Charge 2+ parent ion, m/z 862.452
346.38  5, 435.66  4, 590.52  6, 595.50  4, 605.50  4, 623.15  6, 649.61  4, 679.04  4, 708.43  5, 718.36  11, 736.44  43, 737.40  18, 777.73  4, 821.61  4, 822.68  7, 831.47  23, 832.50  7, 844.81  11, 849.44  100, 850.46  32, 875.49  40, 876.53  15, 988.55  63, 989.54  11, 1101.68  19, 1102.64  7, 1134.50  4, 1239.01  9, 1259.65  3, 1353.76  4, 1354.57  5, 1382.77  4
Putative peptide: GLSIDHLIPGMMVNAR
Match confidence: 0.90
Mods: none | Chemical formula: C74H126N22O21S2 | Monoisotopic mass: 1722.8909 Da | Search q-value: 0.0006 | Residues whose order the peaks leave open: G1-L2, S3-I4, P9-M11, M12-R16
Annotation: 590.52 y5 | 595.50 a6 | 605.50 b6-H2O | 623.15 b6 | 708.43 a7 | 718.36 b7-H2O | 736.44 b7 | 737.40 b7 iso1 | 777.73 y14^2 | 821.61 a8 | 831.47 b8-H2O | 832.50 b8-H2O iso1 | 849.44 b8 | 850.46 b8 iso1 | 875.49 y8 | 876.53 y8 iso1 | 988.55 y9 | 989.54 y9 iso1 | 1101.68 y10 | 1102.64 y10 iso1 | 1134.50 b11 | 1239.01 y11 | 1353.76 y12

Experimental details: The sample was obtained from Oryza sativa. Recorded for this sample: material: undifferentiated cultured cells; extract: tryptic digest. Digestion enzyme: trypsin. Mass spectrometer: LTQ Orbitrap. Fragment masses are of low resolution, good to about 0.5 m/z.